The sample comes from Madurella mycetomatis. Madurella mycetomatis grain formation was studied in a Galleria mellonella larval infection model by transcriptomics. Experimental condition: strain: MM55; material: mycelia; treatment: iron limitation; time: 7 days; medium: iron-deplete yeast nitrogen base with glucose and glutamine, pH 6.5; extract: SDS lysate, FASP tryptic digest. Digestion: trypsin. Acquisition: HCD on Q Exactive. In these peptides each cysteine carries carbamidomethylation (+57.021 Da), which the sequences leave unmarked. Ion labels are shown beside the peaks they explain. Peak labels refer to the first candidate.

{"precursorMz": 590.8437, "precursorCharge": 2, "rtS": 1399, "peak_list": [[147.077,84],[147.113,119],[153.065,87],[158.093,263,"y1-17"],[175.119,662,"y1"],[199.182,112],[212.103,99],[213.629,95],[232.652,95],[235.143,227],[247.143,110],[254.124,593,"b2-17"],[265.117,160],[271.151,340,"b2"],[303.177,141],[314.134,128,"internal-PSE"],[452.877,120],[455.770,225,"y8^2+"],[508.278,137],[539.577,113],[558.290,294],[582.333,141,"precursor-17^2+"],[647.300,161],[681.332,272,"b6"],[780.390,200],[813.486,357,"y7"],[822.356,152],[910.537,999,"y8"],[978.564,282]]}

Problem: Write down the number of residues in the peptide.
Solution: A total of 10 residues.

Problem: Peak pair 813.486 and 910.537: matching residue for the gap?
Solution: Between the peaks lies a gap of 97.051, matching proline (P), for which the residue mass is 97.053.

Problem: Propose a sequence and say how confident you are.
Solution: NRPPSEVLLR
Confidence in the match: 99%

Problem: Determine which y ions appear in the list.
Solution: y1, y7 and y8.

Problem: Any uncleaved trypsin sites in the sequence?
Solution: No missed cleavages.